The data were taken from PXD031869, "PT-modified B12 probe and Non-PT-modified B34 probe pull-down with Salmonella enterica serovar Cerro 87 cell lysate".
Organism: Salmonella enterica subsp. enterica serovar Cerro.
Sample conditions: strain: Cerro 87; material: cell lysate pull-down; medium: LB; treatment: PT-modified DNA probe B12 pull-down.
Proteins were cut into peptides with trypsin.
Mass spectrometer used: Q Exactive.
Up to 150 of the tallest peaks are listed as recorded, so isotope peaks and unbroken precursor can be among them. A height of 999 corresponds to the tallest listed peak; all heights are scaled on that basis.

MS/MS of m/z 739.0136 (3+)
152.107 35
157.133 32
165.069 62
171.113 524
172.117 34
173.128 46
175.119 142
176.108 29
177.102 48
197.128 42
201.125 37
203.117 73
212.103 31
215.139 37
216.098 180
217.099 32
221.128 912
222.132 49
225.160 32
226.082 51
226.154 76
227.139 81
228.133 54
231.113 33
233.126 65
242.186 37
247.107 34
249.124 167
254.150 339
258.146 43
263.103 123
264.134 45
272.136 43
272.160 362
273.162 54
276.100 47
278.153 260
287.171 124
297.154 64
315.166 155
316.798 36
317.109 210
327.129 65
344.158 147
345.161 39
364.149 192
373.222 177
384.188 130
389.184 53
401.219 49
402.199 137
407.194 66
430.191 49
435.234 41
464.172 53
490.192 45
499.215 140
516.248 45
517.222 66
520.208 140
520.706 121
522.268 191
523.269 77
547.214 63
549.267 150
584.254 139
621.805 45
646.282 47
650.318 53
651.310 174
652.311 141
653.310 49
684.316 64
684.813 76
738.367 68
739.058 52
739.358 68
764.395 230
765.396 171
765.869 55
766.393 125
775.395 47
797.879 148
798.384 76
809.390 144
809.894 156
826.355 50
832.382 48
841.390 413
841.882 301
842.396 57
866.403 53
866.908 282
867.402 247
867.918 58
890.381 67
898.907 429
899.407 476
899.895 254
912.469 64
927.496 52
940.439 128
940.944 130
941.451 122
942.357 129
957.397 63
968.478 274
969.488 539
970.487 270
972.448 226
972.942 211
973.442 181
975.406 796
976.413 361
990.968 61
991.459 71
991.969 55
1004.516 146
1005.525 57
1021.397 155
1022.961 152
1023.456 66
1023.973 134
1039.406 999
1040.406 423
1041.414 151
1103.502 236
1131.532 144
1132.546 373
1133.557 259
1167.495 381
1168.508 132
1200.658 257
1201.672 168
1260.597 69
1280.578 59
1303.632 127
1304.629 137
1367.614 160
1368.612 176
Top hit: GLTFDSGGISIKPSEGM[Oxidation]DEMK
Confidence: firm
Could also be: none close
Modified residues: oxidation on M17; Elemental formula: C93H151N23O35S2; Theoretical neutral mass: 2214.0184 Da; Backbone bonds with an ion: 12 of 20; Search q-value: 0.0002; Stretches of unproven order: G1-L2, G7-I9, S14-D18, M20-K21
Peak assignments: 278.15 y2, 407.19 y3, 942.36 y8, 1039.41 y9, 520.21 y9(2+), 1167.50 y10, 584.25 y10(2+), 1280.58 y11, 1367.61 y12, 684.32 y12(2+), 797.88 y15(2+), 841.39 y16(2+), 898.91 y17(2+), 972.45 y18(2+), 1022.96 y19(2+), 171.11 b2, 272.16 b3, 389.18 y3-H2O, 975.41 y9-CH4SO, 1021.40 y9-H2O, 1103.50 y10-CH4SO, 652.31 y12-CH4SO(2+), 809.39 y16-CH4SO(2+), 832.38 y16-H2O(2+), 866.91 y17-CH4SO(2+), 890.38 y17-NH3(2+), 940.44 y18-CH4SO(2+), 990.97 y19-CH4SO(2+), 254.15 b3-H2O, 401.22 b4-H2O, 516.25 b5-H2O, 228.13 internal GGI, 258.15 internal GIS, 315.17 internal SGGI, 317.11 internal DSGG, 364.15 internal TFD, 172.12 b2 isotope, 273.16 b3 isotope, 520.71 y9(2+) isotope, 684.81 y12(2+) isotope, 798.38 y15(2+) isotope, 809.89 y16-CH4SO(2+) isotope, 867.40 y17-CH4SO(2+) isotope, 899.41 y17(2+) isotope, 940.94 y18-CH4SO(2+) isotope, 941.45 y18-CH4SO(2+) 2nd isotope, 972.94 y18(2+) isotope, 973.44 y18(2+) 2nd isotope, 976.41 y9-CH4SO isotope, 1023.46 y19(2+) isotope, 1040.41 y9 isotope, 1041.41 y9 2nd isotope, 1168.51 y10 isotope, 1368.61 y12 isotope
Likely interfering peptide: TNQYGFLESPYR, charge 2, m/z 737.85; its peaks: 175.12 y1, 216.10 b2, 344.16 b3, 435.23 y3, 522.27 y4, 651.31 y5, 764.40 y6, 968.48 y8